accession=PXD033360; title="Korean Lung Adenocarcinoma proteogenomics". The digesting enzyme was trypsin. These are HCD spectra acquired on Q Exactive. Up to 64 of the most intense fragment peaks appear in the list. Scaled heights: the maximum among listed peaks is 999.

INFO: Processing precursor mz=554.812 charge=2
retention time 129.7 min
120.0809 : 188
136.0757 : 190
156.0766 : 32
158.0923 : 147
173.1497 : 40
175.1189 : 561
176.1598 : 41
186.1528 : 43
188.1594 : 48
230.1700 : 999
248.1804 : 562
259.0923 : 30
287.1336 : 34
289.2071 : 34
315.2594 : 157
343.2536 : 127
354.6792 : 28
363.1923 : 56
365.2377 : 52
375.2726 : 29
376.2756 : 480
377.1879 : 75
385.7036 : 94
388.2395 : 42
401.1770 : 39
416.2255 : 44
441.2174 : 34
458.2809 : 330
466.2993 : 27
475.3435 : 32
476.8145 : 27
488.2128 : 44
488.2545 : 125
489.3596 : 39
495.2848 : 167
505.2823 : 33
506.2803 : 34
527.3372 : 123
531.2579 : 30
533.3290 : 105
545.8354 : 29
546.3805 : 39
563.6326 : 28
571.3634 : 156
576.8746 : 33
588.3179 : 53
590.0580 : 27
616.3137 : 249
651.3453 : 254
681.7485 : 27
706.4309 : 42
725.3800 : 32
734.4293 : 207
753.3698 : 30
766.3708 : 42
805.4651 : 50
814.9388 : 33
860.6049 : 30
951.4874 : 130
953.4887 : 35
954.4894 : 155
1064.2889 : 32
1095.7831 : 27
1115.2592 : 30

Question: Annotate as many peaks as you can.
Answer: y1 (175.1189), y5 (651.3453), y6 (766.3708), b1 (343.2536), b2 (458.2809), b3 (571.3634), b4 (734.4293), b5 (805.4651), y1-NH3 (158.0923), y2-NH3 (287.1336), a1 (315.2594), a4 (706.4309), immonium Y (136.0757), cleaved tag (230.1700)

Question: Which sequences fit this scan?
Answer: (tmt)-IDIYAER
ID confidence: 0.99

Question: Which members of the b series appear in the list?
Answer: b1, b2, b3, b4 and b5.

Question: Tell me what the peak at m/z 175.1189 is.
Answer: The peak at m/z 175.1189 is the ion y1, which here means the last residue (R), charge 1+.

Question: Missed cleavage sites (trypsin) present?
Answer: None present.

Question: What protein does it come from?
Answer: ATPase MORC2 (MORC2, Q9Y6X9), residues 48 to 54.